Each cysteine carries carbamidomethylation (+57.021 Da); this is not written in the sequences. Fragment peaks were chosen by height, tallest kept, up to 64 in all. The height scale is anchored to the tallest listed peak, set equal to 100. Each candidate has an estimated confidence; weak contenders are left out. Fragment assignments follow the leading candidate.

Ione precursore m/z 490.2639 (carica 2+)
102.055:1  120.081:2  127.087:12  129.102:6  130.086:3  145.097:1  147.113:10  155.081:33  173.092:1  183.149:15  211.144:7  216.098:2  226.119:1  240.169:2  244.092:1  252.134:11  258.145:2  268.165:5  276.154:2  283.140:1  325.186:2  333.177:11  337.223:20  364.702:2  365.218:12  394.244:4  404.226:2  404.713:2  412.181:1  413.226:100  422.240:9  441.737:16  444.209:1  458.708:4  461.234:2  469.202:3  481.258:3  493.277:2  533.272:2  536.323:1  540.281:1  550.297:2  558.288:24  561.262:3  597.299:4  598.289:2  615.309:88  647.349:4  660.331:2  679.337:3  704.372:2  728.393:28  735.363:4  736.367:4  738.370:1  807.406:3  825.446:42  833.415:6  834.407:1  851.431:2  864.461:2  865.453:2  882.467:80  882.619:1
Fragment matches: 147.113 [y1 +K] | 276.154 [y2 +E] | 333.177 [y3 +G] | 461.234 [y4 +Q] | 558.288 [y5 +P] | 615.309 [y6 +G] | 728.393 [y7 +L] | 364.702 [y7 2+] | 825.446 [y8 +P] | 413.226 [y8 2+] | 882.467 [y9 +G] | 441.737 [y9 2+] | 155.081 [b2 +PG] | 252.134 [b3 +P] | 365.218 [b4 +L] | 422.240 [b5 +G] | 647.349 [b7 +PQ] | 704.372 [b8 +G] | 833.415 [b9 +E] | 129.102 [y1-H2O] | 130.086 [y1-NH3] | 258.145 [y2-H2O] | 444.209 [y4-NH3] | 540.281 [y5-H2O] | 597.299 [y6-H2O] | 404.713 [y8-NH3 2+] | 864.461 [y9-H2O] | 404.226 [b5-H2O] | 127.087 [a2] | 337.223 [a4] | 394.244 [a5] | 481.258 [precursor-H2O 2+] | 183.149 [PL-CO internal] | 211.144 [PL internal] | 226.119 [PQ internal] | 268.165 [GPL internal] | 283.140 [GPQ internal] | 325.186 [GPLG internal] | 412.181 [PQGE internal] | 493.277 [PLGPQ internal] | 550.297 [PLGPQG internal] | 102.055 [imm. E] | 834.407 [b9 isotope] | 865.453 [y9-H2O isotope]
First choice: PGPLGPQGEK - 99%
PTMs: none | Calculated mass: 978.5134 Da | Precursor error: -0.2 ppm | Matched intensity: 93% | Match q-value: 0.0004 | Precursor neutral mass: 978.513 Da | Cleavage: one end was not made by the enzyme | Residues the ladder does not order: none

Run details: Recorded for this sample: run type: standard; material: synthetic tryptic peptide pool. Spectra from Orbitrap Fusion ETD, fragmentation method HCD. Material: synthetic peptides.